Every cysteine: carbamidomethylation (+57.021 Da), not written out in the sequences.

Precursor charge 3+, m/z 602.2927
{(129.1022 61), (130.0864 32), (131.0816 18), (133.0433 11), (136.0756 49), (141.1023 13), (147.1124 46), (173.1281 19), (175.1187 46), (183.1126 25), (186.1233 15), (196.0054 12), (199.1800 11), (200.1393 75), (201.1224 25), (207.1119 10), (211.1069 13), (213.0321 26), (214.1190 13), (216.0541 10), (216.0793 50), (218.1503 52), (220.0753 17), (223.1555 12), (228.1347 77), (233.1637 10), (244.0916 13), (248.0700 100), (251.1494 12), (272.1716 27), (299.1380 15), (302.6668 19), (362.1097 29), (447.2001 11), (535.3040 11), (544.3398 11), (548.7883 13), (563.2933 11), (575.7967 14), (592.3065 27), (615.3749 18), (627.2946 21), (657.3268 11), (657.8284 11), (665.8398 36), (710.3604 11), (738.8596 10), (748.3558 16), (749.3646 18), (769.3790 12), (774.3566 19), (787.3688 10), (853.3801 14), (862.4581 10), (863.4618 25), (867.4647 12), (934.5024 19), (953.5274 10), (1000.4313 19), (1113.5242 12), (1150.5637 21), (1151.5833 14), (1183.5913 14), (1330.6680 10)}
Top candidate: SCNIFSTQDHAAAAIAK, probability 0.99
Modifications: only the fixed ones; Molecular formula: C76H121N23O26S; Theoretical neutral mass: 1803.8574 Da; Precursor mass error: -0.6 ppm; Explained intensity: 43%; Source protein: Adenosylhomocysteinase (EmuJ_000076900, A0A087VXV3); Residues: 76-92; Species: Echinococcus multilocularis
Ion assignments: y1-H2O 129.1022; y1-NH3 130.0864; immonium C(cam) 133.0433; y1 147.1124; y2-H2O 200.1393; y2-NH3 201.1224; int(AAA) 214.1190; y2 218.1503; a2 220.0753; b2 248.0700; b3 362.1097; y6 544.3398; y11^2 548.7883; y12^2 592.3065; y7 615.3749; y13-NH3^2 657.3268; y13-NH3^2+i 657.8284; y13^2 665.8398; y9 867.4647; y12 1183.5913; y13 1330.6680

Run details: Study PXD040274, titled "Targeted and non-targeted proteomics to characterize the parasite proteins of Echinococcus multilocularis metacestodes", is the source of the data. Sample organism: Echinococcus multilocularis. Sample details: material: metacestode vesicle tissue; method: nanoLC C18, Q Exactive, data-dependent label-free. Digestion enzyme: trypsin. Fragmentation method: HCD.